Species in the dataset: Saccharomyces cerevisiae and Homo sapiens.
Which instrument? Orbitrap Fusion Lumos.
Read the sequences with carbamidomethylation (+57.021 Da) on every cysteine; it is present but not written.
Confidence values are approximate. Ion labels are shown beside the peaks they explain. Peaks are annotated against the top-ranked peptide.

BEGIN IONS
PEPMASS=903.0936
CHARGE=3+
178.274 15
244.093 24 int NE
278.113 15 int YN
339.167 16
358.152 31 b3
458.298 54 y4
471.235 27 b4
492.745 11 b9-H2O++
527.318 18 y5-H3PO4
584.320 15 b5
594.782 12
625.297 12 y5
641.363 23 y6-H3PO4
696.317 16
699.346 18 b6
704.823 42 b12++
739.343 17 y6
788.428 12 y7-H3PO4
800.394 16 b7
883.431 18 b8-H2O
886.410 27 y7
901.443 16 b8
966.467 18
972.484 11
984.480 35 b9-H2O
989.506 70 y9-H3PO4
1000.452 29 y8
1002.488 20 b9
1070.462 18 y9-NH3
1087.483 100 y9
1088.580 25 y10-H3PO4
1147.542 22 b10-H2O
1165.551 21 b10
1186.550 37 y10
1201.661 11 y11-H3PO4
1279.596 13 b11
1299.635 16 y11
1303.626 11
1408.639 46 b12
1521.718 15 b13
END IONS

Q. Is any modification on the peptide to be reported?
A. Yes (phosphorylation on S19).

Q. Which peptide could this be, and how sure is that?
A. GYHIIDTTTYNELVSNFNS(ph)PTLK (confident, 99%)